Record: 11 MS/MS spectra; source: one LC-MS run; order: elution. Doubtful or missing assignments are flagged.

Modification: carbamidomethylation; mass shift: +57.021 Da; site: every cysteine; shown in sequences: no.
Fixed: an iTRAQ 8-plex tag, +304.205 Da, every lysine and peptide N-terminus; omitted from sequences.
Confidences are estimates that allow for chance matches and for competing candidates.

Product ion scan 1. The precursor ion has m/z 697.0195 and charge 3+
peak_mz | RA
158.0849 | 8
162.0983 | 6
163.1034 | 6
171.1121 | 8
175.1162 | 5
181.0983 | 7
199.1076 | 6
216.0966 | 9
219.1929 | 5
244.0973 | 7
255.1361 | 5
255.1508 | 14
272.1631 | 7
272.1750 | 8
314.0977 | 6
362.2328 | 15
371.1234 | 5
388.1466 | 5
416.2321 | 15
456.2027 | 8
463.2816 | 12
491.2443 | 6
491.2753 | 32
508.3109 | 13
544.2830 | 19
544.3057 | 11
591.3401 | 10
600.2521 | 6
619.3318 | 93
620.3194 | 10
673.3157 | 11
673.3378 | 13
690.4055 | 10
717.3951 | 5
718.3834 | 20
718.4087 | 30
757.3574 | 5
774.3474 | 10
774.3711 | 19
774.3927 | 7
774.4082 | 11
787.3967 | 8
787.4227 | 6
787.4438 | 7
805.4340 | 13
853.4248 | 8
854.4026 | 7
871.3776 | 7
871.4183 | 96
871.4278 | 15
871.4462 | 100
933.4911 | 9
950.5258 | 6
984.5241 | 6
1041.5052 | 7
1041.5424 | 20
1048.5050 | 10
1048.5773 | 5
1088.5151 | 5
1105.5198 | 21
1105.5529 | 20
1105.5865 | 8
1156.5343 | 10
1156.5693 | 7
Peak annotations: nothing assigned
Hits: not identified

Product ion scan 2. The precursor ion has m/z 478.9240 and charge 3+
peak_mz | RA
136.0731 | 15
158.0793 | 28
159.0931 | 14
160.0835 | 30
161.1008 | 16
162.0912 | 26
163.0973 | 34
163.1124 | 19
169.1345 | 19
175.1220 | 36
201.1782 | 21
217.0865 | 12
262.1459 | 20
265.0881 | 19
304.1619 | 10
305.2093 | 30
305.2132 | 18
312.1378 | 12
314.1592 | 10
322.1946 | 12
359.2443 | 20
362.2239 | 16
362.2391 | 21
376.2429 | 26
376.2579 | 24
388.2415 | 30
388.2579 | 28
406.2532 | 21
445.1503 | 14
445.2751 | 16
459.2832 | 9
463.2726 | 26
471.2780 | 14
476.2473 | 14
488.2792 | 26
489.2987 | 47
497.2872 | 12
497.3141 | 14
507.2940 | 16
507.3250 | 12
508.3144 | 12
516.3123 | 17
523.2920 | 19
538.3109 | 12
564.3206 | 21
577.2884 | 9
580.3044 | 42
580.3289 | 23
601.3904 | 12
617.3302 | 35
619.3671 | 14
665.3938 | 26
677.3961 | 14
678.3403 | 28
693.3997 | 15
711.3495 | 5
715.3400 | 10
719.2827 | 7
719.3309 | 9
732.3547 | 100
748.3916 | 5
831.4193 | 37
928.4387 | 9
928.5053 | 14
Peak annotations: 175.1220: y1 +R | 359.2443: y3 +AL | 488.2792: y4 +E | 617.3302: y5 +E | 732.3547: y6 +D | 831.4193: y7 +V | 406.2532: b1 +T | 489.2987: b2-H2O | 305.2132: whole tag
Hits: {"TTPVDEEALR": 0.90}
From protein: Angiotensinogen (AGT, A0ABI7XUA2)

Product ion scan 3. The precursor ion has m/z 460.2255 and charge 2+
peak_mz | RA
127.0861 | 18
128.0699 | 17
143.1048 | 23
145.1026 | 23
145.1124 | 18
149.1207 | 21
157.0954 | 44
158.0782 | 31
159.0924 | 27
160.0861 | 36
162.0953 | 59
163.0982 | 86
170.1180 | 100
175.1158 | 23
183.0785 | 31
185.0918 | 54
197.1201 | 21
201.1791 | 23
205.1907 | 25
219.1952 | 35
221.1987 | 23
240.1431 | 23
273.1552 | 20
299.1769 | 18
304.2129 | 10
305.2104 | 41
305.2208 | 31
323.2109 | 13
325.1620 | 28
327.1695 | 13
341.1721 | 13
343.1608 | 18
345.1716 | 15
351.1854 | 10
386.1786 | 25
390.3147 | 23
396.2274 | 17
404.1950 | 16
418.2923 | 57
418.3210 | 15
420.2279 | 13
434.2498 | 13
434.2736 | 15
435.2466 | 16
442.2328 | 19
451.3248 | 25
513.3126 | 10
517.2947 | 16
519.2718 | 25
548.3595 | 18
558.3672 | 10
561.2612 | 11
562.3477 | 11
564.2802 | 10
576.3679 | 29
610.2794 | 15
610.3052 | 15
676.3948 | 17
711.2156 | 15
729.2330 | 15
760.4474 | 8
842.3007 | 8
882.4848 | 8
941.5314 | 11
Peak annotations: nothing assigned
Hits: unassigned

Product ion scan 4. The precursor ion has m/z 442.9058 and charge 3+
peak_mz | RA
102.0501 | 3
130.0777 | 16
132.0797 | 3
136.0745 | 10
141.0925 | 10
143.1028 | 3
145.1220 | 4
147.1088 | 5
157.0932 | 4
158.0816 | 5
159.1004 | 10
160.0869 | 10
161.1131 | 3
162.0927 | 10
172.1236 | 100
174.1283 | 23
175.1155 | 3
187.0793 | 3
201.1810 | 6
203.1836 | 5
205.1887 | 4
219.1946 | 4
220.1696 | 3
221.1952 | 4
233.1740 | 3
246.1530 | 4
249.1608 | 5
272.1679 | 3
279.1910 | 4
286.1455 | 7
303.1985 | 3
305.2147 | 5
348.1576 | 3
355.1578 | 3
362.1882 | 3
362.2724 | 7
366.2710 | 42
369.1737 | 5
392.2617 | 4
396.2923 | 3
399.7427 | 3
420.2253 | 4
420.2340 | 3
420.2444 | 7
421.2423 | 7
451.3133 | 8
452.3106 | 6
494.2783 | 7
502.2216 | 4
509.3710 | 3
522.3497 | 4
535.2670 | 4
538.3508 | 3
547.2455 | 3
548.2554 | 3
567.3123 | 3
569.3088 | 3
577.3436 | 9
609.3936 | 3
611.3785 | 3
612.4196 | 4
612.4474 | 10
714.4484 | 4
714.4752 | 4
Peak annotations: nothing assigned
Hits: unknown

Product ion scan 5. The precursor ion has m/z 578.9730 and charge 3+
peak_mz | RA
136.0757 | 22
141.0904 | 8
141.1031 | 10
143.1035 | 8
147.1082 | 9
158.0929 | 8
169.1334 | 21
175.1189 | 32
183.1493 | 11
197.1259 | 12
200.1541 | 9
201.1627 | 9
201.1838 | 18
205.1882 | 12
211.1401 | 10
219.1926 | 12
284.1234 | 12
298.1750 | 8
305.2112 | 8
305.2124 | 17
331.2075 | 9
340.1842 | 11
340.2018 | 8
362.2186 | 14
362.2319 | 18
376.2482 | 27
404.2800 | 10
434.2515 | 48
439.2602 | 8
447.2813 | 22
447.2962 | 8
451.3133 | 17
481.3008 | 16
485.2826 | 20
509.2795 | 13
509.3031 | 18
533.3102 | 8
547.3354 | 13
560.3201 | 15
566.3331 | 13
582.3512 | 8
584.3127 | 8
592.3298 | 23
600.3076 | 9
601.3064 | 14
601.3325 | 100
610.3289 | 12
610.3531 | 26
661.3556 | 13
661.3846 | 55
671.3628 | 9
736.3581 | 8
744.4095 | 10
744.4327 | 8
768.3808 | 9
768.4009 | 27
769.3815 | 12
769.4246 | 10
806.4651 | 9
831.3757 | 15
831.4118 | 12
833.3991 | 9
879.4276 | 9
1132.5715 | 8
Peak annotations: nothing assigned
Hits: no reliable match

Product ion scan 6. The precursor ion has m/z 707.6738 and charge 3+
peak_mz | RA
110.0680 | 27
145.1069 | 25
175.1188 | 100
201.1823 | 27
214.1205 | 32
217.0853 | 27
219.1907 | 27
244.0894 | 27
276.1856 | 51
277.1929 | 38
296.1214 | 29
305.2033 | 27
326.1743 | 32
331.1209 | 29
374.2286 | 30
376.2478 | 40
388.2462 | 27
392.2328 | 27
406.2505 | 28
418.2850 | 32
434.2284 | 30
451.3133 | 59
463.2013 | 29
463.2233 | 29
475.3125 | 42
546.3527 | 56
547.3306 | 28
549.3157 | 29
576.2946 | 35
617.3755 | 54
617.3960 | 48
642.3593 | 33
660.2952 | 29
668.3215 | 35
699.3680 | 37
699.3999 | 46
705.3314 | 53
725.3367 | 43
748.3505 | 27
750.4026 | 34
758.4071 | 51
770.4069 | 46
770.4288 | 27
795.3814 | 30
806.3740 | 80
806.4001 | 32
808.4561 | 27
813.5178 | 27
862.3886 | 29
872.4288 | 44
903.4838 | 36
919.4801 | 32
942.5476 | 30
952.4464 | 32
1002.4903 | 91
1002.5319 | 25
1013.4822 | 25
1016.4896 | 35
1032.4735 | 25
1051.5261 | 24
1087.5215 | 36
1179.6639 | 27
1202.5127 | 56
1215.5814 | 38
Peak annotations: nothing assigned
Hits: no reliable match

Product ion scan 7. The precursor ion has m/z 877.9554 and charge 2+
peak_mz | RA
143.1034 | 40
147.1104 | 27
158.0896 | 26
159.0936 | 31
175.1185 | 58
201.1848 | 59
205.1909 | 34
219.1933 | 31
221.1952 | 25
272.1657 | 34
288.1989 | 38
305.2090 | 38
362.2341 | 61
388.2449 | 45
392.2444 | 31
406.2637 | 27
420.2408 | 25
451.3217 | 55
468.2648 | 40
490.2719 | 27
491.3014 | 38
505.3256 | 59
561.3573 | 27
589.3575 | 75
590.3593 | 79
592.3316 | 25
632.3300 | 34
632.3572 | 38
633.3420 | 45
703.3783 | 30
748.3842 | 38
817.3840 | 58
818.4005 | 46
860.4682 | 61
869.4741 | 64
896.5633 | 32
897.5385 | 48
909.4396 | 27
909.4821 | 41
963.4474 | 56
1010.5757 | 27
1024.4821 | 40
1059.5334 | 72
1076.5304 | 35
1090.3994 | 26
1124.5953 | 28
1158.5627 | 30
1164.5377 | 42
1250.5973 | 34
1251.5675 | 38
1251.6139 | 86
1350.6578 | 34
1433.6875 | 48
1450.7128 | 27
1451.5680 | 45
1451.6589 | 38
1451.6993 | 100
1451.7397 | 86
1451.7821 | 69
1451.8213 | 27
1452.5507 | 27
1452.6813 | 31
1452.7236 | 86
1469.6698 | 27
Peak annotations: 175.1185: y1 +R | 963.4474: y8 | 1076.5304: y9 +L | 1250.5973: y11 +SS | 406.2637: b1 +T | 505.3256: b2 +V
Hits: {"TVSSLSEDLENTR": 0.85, "something unlisted": 0.15}
From protein: Multimerin 1 (MMRN1, A0ABI7XW06)

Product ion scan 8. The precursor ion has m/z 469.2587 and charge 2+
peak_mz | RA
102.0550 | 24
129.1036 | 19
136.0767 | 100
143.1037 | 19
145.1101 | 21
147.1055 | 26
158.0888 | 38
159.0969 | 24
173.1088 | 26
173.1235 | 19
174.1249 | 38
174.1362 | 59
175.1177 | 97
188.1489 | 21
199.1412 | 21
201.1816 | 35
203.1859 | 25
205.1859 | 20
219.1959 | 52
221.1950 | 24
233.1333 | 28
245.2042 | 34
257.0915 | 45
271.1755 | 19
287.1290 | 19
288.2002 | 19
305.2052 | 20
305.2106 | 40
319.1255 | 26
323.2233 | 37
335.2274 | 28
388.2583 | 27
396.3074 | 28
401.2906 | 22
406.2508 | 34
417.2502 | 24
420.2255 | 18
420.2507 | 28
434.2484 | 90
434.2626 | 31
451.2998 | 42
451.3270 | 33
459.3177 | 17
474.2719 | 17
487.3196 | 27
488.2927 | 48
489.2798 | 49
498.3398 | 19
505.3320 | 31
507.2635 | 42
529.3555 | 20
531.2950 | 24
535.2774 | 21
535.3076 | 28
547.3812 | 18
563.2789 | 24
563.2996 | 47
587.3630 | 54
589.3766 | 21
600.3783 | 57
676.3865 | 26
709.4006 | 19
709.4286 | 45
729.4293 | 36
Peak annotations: nothing assigned
Hits: unassigned

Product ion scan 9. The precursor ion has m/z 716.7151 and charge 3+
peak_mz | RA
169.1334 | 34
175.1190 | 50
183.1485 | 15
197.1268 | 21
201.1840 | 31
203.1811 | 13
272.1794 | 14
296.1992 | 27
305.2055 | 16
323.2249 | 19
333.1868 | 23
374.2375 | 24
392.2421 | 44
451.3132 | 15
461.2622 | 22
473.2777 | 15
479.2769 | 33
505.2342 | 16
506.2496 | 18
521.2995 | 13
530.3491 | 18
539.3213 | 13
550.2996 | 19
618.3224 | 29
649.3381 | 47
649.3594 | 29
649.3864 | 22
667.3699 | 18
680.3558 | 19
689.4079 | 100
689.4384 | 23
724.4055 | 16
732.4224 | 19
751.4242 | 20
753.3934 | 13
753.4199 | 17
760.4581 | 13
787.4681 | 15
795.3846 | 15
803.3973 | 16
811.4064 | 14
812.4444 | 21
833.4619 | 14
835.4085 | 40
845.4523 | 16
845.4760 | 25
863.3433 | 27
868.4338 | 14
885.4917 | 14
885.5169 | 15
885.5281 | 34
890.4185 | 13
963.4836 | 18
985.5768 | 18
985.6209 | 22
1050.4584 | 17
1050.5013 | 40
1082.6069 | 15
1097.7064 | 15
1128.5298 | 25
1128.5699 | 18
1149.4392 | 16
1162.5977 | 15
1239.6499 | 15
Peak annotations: 175.1190: y1 +R | 473.2777: y4 +GQL | 649.3381: b3 +TEN | 845.4760: b5 +PV
Hits: {"TENPVIMGLSSQNGQLR": 0.30, "SSVAYAMREYFSK at M+1": 0.10, "something unlisted": 0.60}
More than one peptide fits the precursor and some of the fragments.

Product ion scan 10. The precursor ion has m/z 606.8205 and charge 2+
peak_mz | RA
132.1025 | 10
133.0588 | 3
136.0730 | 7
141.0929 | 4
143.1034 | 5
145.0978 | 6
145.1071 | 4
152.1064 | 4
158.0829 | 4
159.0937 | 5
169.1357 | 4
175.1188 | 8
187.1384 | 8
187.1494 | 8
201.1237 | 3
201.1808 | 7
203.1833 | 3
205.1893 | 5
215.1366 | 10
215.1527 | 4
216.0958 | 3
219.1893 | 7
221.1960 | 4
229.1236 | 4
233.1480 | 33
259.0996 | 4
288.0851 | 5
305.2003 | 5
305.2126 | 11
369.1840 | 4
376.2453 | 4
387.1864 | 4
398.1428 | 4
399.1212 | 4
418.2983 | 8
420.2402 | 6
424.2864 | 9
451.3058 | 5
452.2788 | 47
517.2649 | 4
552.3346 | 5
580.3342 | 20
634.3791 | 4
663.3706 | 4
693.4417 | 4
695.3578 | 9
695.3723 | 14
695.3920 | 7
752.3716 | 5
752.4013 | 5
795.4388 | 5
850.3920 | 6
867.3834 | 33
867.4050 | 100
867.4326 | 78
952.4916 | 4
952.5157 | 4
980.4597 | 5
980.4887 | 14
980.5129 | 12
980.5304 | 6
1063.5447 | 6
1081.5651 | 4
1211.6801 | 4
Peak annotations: nothing assigned
Hits: no confident match

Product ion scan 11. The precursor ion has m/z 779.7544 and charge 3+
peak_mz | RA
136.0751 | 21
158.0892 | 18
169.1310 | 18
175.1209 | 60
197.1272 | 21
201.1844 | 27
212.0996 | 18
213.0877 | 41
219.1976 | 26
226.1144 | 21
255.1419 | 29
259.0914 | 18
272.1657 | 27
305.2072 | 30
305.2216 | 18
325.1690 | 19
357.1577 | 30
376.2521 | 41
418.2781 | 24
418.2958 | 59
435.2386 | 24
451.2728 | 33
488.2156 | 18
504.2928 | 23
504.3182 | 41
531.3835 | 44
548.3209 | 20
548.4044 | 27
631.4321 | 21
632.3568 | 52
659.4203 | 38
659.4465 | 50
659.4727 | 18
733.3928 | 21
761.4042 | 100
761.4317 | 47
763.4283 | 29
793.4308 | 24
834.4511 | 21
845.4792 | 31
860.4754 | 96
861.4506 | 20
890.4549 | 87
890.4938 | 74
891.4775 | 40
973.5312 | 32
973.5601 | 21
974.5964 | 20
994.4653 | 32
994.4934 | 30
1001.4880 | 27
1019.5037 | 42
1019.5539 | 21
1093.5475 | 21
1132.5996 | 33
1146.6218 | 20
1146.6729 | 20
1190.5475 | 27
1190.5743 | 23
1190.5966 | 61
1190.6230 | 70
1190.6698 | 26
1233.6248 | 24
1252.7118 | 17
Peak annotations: nothing assigned
Hits: none found

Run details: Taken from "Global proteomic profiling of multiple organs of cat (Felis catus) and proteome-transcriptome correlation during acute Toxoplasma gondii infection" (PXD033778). This sample is of Felis catus origin. Conditions of this sample: time: 7 days post-infection. Peptides were produced with trypsin as the protease. For these measurements the instrument was TripleTOF 5600.